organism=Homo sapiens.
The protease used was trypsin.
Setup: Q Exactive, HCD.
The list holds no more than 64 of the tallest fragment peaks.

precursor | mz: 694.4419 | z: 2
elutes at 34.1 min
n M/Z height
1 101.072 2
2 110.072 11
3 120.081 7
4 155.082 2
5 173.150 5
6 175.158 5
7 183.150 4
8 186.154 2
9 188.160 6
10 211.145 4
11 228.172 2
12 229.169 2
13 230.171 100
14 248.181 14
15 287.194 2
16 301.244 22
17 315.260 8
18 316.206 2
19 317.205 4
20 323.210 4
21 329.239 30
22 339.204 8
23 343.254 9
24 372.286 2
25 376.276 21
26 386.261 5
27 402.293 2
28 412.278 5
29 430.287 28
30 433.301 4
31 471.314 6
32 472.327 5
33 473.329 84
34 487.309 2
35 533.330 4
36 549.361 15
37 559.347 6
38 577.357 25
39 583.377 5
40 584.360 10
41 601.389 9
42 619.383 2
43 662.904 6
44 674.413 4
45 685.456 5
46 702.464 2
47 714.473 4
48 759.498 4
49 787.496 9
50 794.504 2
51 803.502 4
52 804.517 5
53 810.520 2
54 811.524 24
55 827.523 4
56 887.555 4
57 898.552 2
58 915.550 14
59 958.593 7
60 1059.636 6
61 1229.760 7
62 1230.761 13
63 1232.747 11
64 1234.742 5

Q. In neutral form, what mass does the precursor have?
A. It comes to 1386.869 Da, via (m/z − 1.00728) × 2.

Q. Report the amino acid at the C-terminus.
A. K, that is, lysine.

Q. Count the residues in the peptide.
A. Its length is 8 residues.

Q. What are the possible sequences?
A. [TMT6plex]-VTFPLQPK[TMT6plex]
Chance of being right: 0.99

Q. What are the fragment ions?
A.
cleaved tag: 230.171
y2: 473.329
b1: 329.239
b2: 430.287
b3: 577.357
y5: 811.524
a1: 301.244
y1: 376.276
a3: 549.361
b6: 915.550
y3-NH3: 584.360
b5: 787.496
y3: 601.389
PLQ internal: 339.204
y6: 958.593
imm F: 120.081
y7: 1059.636
b3-H2O: 559.347
b2-H2O: 412.278
y3-H2O: 583.377
a5: 759.498
b4: 674.413
a6: 887.555
PL internal: 211.145
PL-CO internal: 183.150
y4: 714.473
y5-NH3: 794.504
imm Q: 101.072
a2: 402.293

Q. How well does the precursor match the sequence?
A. Expected m/z 694.4393; deviation +3.7 ppm.

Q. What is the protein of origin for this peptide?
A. von Willebrand factor A domain-containing protein 5A (VWA5A, O00534), residues 531 to 538.

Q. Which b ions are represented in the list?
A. b1, b2, b3, b4, b5 and b6.